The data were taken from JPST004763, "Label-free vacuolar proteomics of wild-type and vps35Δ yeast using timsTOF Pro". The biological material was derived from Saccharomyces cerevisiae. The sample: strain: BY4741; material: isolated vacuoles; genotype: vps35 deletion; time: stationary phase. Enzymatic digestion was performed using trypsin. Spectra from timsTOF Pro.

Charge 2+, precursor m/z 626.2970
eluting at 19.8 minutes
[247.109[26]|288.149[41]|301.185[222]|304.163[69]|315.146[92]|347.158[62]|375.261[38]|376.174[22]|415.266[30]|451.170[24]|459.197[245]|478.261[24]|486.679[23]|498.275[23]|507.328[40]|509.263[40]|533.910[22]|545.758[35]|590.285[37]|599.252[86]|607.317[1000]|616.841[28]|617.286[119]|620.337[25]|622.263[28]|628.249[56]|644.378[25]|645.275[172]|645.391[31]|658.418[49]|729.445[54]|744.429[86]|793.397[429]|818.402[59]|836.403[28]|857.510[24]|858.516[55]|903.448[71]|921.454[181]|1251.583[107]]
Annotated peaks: y5 (607.317) | y5^2 (304.163) | y6 +W (793.397) | y7 +Q (921.454) | b4 (459.197) | b5 +W (645.275) | y5-NH3 (590.285) | y7-H2O (903.448) | y8-NH3^2 (545.758) | b5-NH3 (628.249) | p-H2O^2 (617.286) | p (1251.583) | WQ internal (315.146)
Interpretation: SGWQWPSTFR
Match probability: 90%
Monoisotopic mass: 1250.5833 Da; Precursor mass error: -3.0 ppm; Intensity explained: 68%; Backbone bonds with an ion: 3 of 9; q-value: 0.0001; From protein: V-type proton ATPase subunit a, Golgi isoform (STV1, P37296); Species: Saccharomyces cerevisiae; Neutral mass: 1250.579 Da; Order taken from the database: S1-W3, P6-R10